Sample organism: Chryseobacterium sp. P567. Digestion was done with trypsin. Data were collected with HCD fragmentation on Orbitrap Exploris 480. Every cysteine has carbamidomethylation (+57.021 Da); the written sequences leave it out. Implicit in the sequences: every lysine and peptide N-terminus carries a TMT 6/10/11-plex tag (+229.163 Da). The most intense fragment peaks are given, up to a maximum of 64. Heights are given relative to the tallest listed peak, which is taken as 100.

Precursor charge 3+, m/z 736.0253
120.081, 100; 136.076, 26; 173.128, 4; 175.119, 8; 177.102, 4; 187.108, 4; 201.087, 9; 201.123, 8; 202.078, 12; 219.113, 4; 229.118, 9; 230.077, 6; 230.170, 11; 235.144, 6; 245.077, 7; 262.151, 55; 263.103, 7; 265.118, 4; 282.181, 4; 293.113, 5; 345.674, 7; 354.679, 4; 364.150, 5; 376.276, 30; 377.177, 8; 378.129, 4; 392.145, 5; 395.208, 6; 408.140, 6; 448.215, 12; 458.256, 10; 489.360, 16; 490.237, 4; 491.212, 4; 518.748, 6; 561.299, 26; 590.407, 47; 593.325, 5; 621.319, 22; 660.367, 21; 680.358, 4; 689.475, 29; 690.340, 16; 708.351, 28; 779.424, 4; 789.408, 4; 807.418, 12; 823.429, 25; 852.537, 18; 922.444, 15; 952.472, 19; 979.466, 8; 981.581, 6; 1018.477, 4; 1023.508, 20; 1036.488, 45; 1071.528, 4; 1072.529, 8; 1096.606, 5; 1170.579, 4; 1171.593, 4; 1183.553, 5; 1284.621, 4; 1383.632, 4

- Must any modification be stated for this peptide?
  No, none to report.

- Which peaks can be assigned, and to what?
  175.119 [y1+] | 262.151 [y2+] | 377.177 [y3+] | 448.215 [y4+] | 561.299 [y5+] | 660.367 [y6+] | 823.429 [y7+] | 952.472 [y8+] | 1023.508 [y9+] | 1170.579 [y10+] | 1284.621 [y12+] | 458.256 [b3+] | 621.319 [b4+] | 708.351 [b5+] | 807.418 [b6+] | 922.444 [b7+] | 979.466 [b8+] | 1036.488 [b9+] | 1183.553 [b10+] | 1383.632 [b12+] | 690.340 [b5-H2O+] | 789.408 [b6-H2O+] | 1018.477 [b9-H2O+] | 593.325 [a4+] | 680.358 [a5+] | 779.424 [a6+] | 187.108 [int(SV)] | 201.087 [int(AE)] | 219.113 [int(FA)] | 230.077 [int(DGG)] | 265.118 [int(EY-CO)] | 293.113 [int(EY)] | 364.150 [int(AEY)] | 120.081 [immonium F] | 136.076 [immonium Y] | 230.170 [cleaved tag]

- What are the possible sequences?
  NGGYSVDGGFAEYVIADSR
Confidence: 99%

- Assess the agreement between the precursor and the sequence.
  theoretical_mz=736.0253; error=0.0 ppm.

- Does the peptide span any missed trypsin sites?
  There are none.

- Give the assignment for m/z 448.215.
  Assignment for m/z 448.215: y4+, i.e. the last 4 residues (ADSR), charge 1+.

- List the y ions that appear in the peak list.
  y1, y2, y3, y4, y5, y6, y7, y8, y9, y10 and y12.